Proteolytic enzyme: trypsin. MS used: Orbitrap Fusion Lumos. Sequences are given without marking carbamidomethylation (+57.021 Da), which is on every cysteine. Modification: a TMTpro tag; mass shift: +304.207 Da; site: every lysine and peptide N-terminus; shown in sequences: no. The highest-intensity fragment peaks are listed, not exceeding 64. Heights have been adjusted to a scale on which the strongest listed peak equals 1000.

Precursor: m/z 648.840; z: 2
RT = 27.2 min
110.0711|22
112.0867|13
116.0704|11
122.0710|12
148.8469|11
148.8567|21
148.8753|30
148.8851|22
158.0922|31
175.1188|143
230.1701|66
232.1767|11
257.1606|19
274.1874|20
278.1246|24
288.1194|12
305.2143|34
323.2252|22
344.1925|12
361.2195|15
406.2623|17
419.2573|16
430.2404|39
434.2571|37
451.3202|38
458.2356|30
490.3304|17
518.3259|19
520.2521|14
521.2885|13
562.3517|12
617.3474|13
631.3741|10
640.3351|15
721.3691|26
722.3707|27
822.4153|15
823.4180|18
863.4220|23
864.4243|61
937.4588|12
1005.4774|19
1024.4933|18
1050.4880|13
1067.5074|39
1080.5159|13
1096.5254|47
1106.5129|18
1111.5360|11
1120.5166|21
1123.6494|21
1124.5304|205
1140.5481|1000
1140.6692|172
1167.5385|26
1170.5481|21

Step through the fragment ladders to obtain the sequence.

A neutral mass of 1295.665 Da follows from the precursor at m/z 648.840 with charge 2+.

y-ion ladder, read starting at the C-terminus, from H2O plus a proton (19.018):
y1 175.1188: +156.1010 = R
y2 274.1874: +99.0686 = V
y3 361.2195: +87.0321 = S
y? 863.4220: +502.2025 = a gap that this step does not resolve
Subtract the last y ion from the whole peptide (MH+): 433.25 = E with the terminal +304.21

b-ion series, N-terminus onward, starting at 1.007 (a proton):
b1 434.2571: +433.2498 = E with the terminal +304.21
b2 521.2885: +87.0314 = S
b4 721.3691: +200.0806 = a gap (could be A + E, in either order)
b5 822.4153: +101.0462 = T

From b 822.4153, y 361.2195 and the neutral mass: 114.05 = N

Reading, N- to C-terminus: ES<200.0806>TNSVR (unresolved stretches are given as masses).

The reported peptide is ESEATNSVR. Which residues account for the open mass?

- EA: calculated 200.080, observed 200.0806
The peptide's calculated mass is 1295.664 Da.

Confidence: confident, 99%
Identified fragments: 112.09 = imm(R-NH3), 158.09 = y1-NH3, 175.12 = y1, 257.16 = y2-NH3, 274.19 = y2, 305.21 = cleaved tag, 344.19 = y3-NH3, 361.22 = y3, 406.26 = a1, 434.26 = b1, 458.24 = y4-NH3, 521.29 = b2, 721.37 = b4, 822.42 = b5, 863.42 = y8, 1005.48 = b7-H2O